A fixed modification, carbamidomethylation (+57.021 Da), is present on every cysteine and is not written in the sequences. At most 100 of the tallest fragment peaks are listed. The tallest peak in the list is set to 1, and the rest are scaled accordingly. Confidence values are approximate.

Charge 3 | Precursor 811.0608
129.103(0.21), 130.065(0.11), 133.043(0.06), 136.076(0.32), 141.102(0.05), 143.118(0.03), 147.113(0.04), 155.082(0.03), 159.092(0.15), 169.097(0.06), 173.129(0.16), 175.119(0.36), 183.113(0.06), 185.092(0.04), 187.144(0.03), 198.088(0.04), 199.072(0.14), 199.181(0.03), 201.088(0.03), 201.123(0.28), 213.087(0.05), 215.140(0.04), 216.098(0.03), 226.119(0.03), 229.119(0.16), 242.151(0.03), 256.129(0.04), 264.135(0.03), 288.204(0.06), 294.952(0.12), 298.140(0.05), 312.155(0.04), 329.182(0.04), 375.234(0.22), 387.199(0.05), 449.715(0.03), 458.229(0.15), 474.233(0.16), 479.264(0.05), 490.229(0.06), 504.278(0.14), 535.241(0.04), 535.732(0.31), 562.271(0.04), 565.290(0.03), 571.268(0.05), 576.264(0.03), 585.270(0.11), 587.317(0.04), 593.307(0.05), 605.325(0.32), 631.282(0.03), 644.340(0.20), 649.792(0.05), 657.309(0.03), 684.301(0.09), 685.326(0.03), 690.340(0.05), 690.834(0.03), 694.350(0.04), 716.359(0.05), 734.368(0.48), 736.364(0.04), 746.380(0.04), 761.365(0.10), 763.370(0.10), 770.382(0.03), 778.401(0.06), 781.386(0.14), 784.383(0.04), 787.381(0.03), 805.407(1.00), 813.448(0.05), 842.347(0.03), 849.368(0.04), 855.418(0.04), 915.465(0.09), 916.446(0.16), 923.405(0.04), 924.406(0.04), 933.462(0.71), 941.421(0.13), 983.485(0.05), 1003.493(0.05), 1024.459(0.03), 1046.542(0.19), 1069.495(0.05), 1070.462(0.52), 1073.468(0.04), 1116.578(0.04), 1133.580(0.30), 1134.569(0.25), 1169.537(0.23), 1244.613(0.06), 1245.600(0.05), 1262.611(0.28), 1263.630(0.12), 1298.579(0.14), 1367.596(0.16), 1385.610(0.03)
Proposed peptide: VELHNTSCQ(deam)VQ(deam)SLQAETESLR
Estimated confidence: probable
Chemical formula: C99H163N29O40S | Share of listed intensity explained: 67% | Bond coverage: 18 of 20 | Protein: Phakinin (BFSP2, Q13515) | Protein positions: 319-339 | Taxon: Homo sapiens | Neutral mass: 2430.161 Da | Stretches of unproven order: V1-E2, L3-H4
Assignments: 133.043 [imm. C(cam)], 175.119 [y1], 198.088 [internal NT-H2O], 201.088 [internal AE], 201.123 [a2], 216.098 [internal NT], 229.119 [b2], 242.151 [internal LQ], 288.204 [y2], 329.182 [internal SLQ], 375.234 [y3], 458.229 [y8-H2O++], 479.264 [b4], 504.278 [y4], 535.732 [b9++], 576.264 [b10-H2O++], 585.270 [b10++], 587.317 [y5-H2O], 593.307 [b5], 605.325 [y5], 649.792 [b11++], 684.301 [b12-H2O++], 694.350 [b6], 716.359 [y6-H2O], 734.368 [y6], 763.370 [b7-H2O], 781.386 [b7], 787.381 [y7-H2O], 805.407 [y7], 915.465 [y8-H2O], 916.446 [y8-NH3], 923.405 [b8-H2O], 924.406 [b8-NH3], 933.462 [y8], 941.421 [b8], 1046.542 [y9], 1070.462 [b9], 1133.580 [y10], 1169.537 [b10], 1244.613 [y11-H2O], 1245.600 [y11-NH3], 1262.611 [y11], 1298.579 [b11], 1367.596 [b12-H2O], 1385.610 [b12]

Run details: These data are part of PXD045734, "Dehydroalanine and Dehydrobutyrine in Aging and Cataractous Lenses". The sample analysed here came from Homo sapiens. Lens regions homogenized and split into water-soluble, urea-soluble and urea-insoluble fractions; reduced, alkylated, trypsin-digested, STAGE-tip cleaned; nanoLC C18 90-min gradient, Q Exactive Plus, data-dependent HCD MS/MS. Recorded for this sample: material: lens fiber cells; extract: urea-insoluble fraction; lens region: outer nucleus. The digest was prepared with trypsin. Fragmentation technique: HCD.